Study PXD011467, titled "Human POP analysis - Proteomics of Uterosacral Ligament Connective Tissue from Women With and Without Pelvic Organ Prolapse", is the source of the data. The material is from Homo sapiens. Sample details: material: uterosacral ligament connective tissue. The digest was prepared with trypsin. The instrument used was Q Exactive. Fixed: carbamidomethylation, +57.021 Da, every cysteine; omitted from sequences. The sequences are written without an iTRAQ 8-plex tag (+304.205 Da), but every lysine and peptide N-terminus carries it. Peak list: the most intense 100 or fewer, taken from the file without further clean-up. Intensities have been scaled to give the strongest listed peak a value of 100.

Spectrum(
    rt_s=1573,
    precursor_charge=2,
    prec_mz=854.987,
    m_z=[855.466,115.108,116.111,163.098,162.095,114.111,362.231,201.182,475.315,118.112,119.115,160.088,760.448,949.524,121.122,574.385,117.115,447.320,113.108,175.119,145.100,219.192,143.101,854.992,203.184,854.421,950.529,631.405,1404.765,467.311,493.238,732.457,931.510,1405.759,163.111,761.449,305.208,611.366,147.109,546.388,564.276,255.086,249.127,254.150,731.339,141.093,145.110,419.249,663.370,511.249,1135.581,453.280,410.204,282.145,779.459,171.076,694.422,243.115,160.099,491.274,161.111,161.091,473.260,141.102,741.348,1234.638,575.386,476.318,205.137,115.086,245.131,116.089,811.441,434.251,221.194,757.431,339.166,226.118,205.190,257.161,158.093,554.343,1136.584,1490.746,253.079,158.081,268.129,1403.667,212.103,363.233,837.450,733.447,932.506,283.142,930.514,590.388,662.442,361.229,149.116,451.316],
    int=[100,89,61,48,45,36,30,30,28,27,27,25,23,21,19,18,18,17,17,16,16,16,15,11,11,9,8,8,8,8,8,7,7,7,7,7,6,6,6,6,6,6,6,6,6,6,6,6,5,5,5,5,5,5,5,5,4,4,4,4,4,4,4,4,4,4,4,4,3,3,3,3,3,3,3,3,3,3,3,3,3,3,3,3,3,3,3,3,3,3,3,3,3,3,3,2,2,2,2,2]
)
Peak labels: none
Top candidate: unidentified
Measured neutral mass: 1707.959 Da